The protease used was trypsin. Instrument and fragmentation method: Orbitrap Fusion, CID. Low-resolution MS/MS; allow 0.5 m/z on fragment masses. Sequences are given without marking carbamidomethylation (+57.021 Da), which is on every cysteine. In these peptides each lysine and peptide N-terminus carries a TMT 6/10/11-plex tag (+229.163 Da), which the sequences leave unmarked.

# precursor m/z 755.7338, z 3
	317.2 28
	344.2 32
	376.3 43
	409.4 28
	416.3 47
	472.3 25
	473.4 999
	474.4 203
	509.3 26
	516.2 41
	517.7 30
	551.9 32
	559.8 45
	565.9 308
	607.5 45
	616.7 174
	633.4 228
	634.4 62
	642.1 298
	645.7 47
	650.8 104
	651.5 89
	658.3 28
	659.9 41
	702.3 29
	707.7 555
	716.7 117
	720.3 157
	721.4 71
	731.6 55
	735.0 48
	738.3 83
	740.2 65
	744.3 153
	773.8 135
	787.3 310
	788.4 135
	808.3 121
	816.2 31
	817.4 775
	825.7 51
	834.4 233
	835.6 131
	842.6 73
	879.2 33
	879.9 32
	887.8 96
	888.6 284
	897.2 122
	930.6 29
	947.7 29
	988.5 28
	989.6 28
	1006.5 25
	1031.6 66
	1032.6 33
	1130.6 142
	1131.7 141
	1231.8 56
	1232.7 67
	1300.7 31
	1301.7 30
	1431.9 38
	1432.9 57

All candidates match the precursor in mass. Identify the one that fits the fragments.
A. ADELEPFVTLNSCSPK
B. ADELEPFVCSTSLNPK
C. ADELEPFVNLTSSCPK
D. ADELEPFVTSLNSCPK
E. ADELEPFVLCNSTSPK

(D)

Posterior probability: 0.99
Peak annotations: 317.2 -> y3(2+), 376.3 -> y1, 416.3 -> b2, 473.4 -> y2, 474.4 -> y2 M+1, 565.9 -> b8(2+), 607.5 -> b9-H2O(2+), 616.7 -> b9(2+), 633.4 -> y3, 634.4 -> y3 M+1, 650.8 -> b10-H2O(2+), 658.3 -> b4, 659.9 -> b10(2+), 702.3 -> y4-H2O, 707.7 -> b11-H2O(2+), 716.7 -> b11(2+), 720.3 -> y4, 721.4 -> y4 M+1, 773.8 -> b12(2+), 787.3 -> b5, 788.4 -> b5 M+1, 817.4 -> b13(2+) or y5-NH3, 834.4 -> y5, 835.6 -> y5 M+1, 897.2 -> b14(2+), 1031.6 -> b7, 1032.6 -> b7 M+1, 1130.6 -> b8, 1231.8 -> b9, 1300.7 -> b10-H2O, 1301.7 -> b10-H2O M+1